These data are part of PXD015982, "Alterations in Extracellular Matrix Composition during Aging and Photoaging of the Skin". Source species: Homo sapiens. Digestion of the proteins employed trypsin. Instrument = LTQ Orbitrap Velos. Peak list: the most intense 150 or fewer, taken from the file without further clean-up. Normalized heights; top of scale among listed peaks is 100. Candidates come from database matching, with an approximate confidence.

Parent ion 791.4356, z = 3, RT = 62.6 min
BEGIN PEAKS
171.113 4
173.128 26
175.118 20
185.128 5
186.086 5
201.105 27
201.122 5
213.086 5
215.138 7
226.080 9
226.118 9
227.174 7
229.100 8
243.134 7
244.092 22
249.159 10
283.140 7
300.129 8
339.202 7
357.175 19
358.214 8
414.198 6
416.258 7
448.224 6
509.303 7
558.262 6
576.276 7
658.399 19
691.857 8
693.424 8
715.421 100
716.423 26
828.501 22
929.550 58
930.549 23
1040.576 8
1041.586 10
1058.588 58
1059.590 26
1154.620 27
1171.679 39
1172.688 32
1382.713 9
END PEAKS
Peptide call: VGLNELYNGQILETIGGK(+57.02)QLR
Probability correct: 0.40
Not ruled out: something unlisted (0.60)
Annotation:
| m/z | ion |
|---|---|
| 175.118 | y1 |
| 416.258 | y3 |
| 658.399 | y5 |
| 715.421 | y6 |
| 358.214 | y6(2+) |
| 828.501 | y7 |
| 929.550 | y8 |
| 1058.588 | y9 |
| 1171.679 | y10 |
| 1040.576 | y9-H2O |
| 171.113 | int(GL) |
| 186.086 | int(GQ) |
| 215.138 | int(TI) |
| 226.080 | int(NE-H2O) |
| 227.174 | int(IL) |
| 243.134 | int(EL) |
| 244.092 | int(NE) |
| 300.129 | int(NGQ) |
| 357.175 | int(LNE) |
| 414.198 | int(GLNE) |
| 716.423 | y6+i |
| 930.549 | y8+i |
| 1041.586 | y9-H2O+i |
| 1059.590 | y9+i |
| 1172.688 | y10+i |